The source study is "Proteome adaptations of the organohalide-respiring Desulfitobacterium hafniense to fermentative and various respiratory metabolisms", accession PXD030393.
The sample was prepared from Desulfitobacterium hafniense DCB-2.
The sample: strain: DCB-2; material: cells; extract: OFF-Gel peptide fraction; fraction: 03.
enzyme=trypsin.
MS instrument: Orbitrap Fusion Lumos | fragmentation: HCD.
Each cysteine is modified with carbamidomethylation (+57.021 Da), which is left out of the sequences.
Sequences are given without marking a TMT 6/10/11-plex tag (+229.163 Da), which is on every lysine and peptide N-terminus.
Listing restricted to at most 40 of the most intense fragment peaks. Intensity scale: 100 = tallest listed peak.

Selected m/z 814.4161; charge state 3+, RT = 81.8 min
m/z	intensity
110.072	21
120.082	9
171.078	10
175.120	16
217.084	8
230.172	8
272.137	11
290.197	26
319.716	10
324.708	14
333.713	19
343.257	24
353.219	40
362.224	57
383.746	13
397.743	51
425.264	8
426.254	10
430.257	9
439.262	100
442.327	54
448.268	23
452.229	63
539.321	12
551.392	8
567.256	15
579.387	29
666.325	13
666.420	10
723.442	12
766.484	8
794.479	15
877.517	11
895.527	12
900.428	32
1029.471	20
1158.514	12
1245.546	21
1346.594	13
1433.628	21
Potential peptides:
1. LVHSGATISTSEESFVDYNR (very high)
Matched intensity: 93%; Cleavages seen: 17 of 19; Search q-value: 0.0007; Protein's organism: Desulfitobacterium hafniense; Observed mass: 2440.226 Da; Residues the ladder does not order: S14-F15, Y18-N19
Annotation:
- 439.262: b7-H2O²⁺
- 452.229: y3
- 362.224: b5²⁺
- 442.327: b2
- 397.743: b6²⁺
- 353.219: b5-H2O²⁺
- 900.428: y7
- 579.387: b3
- 290.197: b3²⁺
- 343.257: b1
- 448.268: b7²⁺
- 1245.546: y10
- 1433.628: y12
- 110.072: imm. H
- 1029.471: y8
- 333.713: b4²⁺
- 175.120: y1
- 794.479: b6
- 567.256: y4
- 324.708: b4-H2O²⁺
- 666.325: y5
- 1346.594: y11
- 723.442: b5
- 539.321: b9-H2O²⁺
- 1158.514: y9
- 895.527: b7
- 877.517: b7-H2O
- 272.137: y2-NH3
- 666.420: b4
- 120.082: imm. F
- 230.172: intact tag
- 217.084: SE internal
- 551.392: a3
- 766.484: a6